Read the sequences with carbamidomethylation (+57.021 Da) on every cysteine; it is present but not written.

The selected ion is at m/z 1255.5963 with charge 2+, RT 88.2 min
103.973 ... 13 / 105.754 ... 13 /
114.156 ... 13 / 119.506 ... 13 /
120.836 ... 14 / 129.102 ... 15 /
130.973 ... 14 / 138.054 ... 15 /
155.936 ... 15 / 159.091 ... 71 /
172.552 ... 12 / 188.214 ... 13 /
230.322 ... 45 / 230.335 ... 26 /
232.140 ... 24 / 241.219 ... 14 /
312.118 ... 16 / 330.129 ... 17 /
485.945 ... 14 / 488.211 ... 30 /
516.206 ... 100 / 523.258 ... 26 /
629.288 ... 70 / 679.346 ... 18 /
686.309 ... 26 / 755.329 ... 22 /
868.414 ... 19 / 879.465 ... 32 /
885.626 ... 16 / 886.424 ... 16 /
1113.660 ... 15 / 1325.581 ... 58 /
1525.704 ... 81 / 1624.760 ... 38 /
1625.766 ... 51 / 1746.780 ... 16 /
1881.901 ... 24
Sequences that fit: {"[+42.0106]-ATDWLGSIVSINCGDSLGVYQGR": "near certain, 99%"}
Modified residues: acetylation on the N-terminus; Elemental formula: C108H168N30O37S; Intensity explained: 71%; Bonds covered: 11 of 22; From protein: Enhancer of mRNA-decapping protein 3 (EDC3, Q96F86); Location: 2-24; Species: Homo sapiens; Observed mass: 2509.178 Da; Stretches of unproven order: A1-D3, S7-I8, S10-I11, N12-D15, S16-L17, G18-V19, Y20-Q21, G22-R23
Fragment matches:
103.973 ... 13 [unassigned] / 105.754 ... 13 [unassigned] /
114.156 ... 13 [unassigned] / 119.506 ... 13 [unassigned] /
120.836 ... 14 [unassigned] / 129.102 ... 15 [unassigned] /
130.973 ... 14 [unassigned] / 138.054 ... 15 [unassigned] /
155.936 ... 15 [unassigned] / 159.091 ... 71 [immonium W] /
172.552 ... 12 [unassigned] / 188.214 ... 13 [unassigned] /
230.322 ... 45 [unassigned] / 230.335 ... 26 [unassigned] /
232.140 ... 24 [y2] / 241.219 ... 14 [unassigned] /
312.118 ... 16 [b3-H2O] / 330.129 ... 17 [b3] /
485.945 ... 14 [unassigned] / 488.211 ... 30 [a4] /
516.206 ... 100 [b4] / 523.258 ... 26 [y4] /
629.288 ... 70 [b5] / 679.346 ... 18 [y6] /
686.309 ... 26 [b6] / 755.329 ... 22 [b7-H2O] /
868.414 ... 19 [b8-H2O] / 879.465 ... 32 [y8] /
885.626 ... 16 [unassigned] / 886.424 ... 16 [b8] /
1113.660 ... 15 [unassigned] / 1325.581 ... 58 [y12] /
1525.704 ... 81 [y14] / 1624.760 ... 38 [y15] /
1625.766 ... 51 [y15 iso1] / 1746.780 ... 16 [unassigned] /
1881.901 ... 24 [y18]

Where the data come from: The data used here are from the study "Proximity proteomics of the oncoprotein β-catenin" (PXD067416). The analysed material came from Homo sapiens. Experimental condition: strain: HEK293T; material: cells, streptavidin pull-down of biotinylated proteins; treatment: biotin; dose: 500 µM biotin; time: 0.5 h biotin labelling; medium: DMEM with 10% fetal bovine serum. Peptides were produced with trypsin as the protease. Peptides were fragmented with HCD and the spectra were recorded on LTQ Orbitrap Velos.